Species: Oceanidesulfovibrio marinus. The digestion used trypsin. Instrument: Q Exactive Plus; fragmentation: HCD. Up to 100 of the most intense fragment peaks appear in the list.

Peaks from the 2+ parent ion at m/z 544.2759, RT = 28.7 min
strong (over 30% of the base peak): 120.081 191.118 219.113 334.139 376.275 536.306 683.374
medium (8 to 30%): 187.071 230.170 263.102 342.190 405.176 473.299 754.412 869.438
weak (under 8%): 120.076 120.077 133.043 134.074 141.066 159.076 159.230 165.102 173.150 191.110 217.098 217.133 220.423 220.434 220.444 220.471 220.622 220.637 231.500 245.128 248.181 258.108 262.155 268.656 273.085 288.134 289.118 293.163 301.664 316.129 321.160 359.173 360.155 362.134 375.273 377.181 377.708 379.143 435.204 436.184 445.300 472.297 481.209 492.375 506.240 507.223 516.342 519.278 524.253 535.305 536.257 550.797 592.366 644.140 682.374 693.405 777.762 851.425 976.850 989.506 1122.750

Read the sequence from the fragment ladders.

Precursor at m/z 544.2759 and 2+, hence neutral mass 1086.537 Da.

Stepping through the y ions from the C-terminus, beginning from water plus a proton (19.018):
y1 376.275: +357.257 = K(+229.16)
y2 536.306: +160.031 = C(+57.02)
y3 683.374: +147.068 = F
y4 754.412: +71.038 = A
y5 869.438: +115.026 = D
Delta mass, final y ion to intact peptide (MH+): 218.11 = a mass that would fit A + F

b series read N-terminus first; origin at a proton (1.007):
b2 219.113: +218.106 = a mass that would fit A + F
b3 334.139: +115.026 = D
b4 405.176: +71.037 = A
Remainder from the last b ion to MH+ minus water: 664.36 = an open gap

These steps get as far as {218.106}DAFC[+57.0215]K[+229.1629], leaving the gaps open.

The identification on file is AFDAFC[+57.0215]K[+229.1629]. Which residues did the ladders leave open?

218.106 Da is AF, whose residues add up to 218.106.
Whole peptide: calculated 1086.537 Da, measured 1086.537.

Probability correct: 98%
Annotation: {"120.081": "imm(F)", "133.043": "imm(C(cam))", "159.076": "internal DA-CO", "187.071": "internal DA", "191.118": "a2", "219.113": "b2", "230.170": "cleaved tag", "263.102": "internal FD", "316.129": "b3-H2O", "334.139": "b3", "376.275": "y1", "377.181": "a4", "377.708": "y4²⁺", "379.143": "internal AFC[+57.0215]", "405.176": "b4", "481.209": "internal FDAF", "519.278": "y2-NH3", "536.306": "y2", "683.374": "y3", "754.412": "y4", "851.425": "y5-H2O", "869.438": "y5"}